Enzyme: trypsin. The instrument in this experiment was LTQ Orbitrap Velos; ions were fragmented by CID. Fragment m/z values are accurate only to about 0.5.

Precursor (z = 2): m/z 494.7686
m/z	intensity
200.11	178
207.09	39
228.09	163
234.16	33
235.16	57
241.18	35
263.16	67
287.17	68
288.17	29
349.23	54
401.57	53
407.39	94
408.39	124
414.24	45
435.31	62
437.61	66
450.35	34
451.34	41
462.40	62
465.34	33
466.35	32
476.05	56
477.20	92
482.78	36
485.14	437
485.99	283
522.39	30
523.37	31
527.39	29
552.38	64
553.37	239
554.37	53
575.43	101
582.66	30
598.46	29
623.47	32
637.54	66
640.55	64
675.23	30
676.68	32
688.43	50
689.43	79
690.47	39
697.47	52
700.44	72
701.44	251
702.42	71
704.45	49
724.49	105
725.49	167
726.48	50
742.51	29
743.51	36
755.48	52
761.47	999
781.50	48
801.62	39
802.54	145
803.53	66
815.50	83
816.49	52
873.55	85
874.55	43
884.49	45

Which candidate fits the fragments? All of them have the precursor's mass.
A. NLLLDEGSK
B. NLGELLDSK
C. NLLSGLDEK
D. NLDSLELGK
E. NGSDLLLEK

Option B. Matched b and y ions stand at 6 for A, 14 for B, 6 for C, 4 for D and 2 for E.

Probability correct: 0.99
Peaks accounted for:
200.11 a2
228.09 b2
234.16 y2
349.23 y3
414.24 b4
462.40 y4
527.39 b5
575.43 y5
623.47 b6-NH3
640.55 b6
704.45 y6
743.51 y7-H2O
755.48 b7
761.47 y7